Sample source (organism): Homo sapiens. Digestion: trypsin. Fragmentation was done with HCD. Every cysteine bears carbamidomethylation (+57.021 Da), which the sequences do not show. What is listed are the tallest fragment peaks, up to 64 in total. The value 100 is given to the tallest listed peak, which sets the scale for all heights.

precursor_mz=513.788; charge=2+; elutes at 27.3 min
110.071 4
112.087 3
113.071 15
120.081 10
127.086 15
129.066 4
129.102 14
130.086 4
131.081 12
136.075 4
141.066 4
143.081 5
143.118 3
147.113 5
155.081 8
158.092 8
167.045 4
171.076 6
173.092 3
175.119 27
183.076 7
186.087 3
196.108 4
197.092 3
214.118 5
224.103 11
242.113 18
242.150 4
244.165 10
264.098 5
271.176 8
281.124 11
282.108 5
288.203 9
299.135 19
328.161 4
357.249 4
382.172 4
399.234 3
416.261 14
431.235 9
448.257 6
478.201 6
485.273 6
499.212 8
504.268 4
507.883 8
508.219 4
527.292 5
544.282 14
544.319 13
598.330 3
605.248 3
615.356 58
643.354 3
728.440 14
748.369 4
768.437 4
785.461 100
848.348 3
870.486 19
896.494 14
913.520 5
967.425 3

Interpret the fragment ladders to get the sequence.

The 2+ precursor at m/z 513.788 corresponds to a neutral mass of 1025.561 Da.

In the y series, reading runs from the C-terminus and begins at water plus a proton (19.018):
y1 175.119: +156.101 = R
y2 288.203: +113.084 = L/I
y(n) 416.261: +128.058 = a gap consistent with Q, or A + G
y(n) 544.319: +128.058 = Q
y(n) 615.356: +71.037 = A
y(n) 728.440: +113.084 = L/I
y(n) 785.461: +57.021 = G
y(n) 913.520: +128.059 = Q
Last y ion to whole peptide (MH+): 113.05 = A with the terminal +42.01

b ladder, read from the N-terminal end, beginning with a proton (1.007):
b(n) 242.113: +241.106 = a gap, left open
b(n) 299.135: +57.022 = G

Putting the steps together: (ac)-AQGLAQ<128.058>LR. This is not a full sequence. I and L are not distinguished.

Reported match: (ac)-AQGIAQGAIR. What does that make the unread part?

128.058 Da is GA, whose residues add up to 128.059.
The whole peptide comes to 1025.562 Da, against 1025.561 measured.

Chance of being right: 0.99
Peak labels: R-NH3 immonium (112.087) | int(GA) (129.066) | y1-NH3 (158.092) | y1 (175.119) | int(QG) (186.087) | a2 (214.118) | b2-H2O (224.103) | b2 (242.113) | int(GIA) (242.150) | y2-NH3 (271.176) | b3-H2O (281.124) | b3-NH3 (282.108) | y2 (288.203) | b3 (299.135) | int(AQGA) (328.161) | y4-NH3 (399.234) | y4 (416.261) | y5-NH3 (527.292) | y5 (544.319) | y6-NH3 (598.330) | y6 (615.356) | y7 (728.440) | y8-NH3 (768.437) | y8 (785.461) | y9-NH3 (896.494) | y9 (913.520)